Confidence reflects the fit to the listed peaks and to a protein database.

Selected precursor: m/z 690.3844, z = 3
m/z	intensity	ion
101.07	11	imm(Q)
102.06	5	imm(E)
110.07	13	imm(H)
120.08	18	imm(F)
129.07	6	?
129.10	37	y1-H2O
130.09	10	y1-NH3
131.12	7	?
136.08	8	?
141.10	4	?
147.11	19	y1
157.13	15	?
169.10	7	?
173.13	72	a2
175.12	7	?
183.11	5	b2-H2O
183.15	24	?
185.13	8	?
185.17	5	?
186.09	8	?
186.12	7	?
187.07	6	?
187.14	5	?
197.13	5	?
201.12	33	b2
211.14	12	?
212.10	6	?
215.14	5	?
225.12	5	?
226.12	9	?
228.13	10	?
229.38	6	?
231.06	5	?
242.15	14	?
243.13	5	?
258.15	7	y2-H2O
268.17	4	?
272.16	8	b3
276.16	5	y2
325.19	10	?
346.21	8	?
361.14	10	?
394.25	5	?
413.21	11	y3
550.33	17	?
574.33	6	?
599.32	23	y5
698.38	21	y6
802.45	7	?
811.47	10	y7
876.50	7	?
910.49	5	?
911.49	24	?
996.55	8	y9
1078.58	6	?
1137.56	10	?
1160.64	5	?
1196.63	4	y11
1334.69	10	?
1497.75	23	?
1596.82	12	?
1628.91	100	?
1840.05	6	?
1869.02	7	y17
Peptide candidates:
#1 TVAFVK[Carbamidomethyl]AVEAGQLVSVHEK 0.65

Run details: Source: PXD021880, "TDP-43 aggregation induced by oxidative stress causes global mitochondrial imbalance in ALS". Source species: Mus musculus. Peptides were generated by digestion with trypsin. Instrument: Q Exactive HF. Fragments with a clear isotope pattern were recalculated as singly charged ions.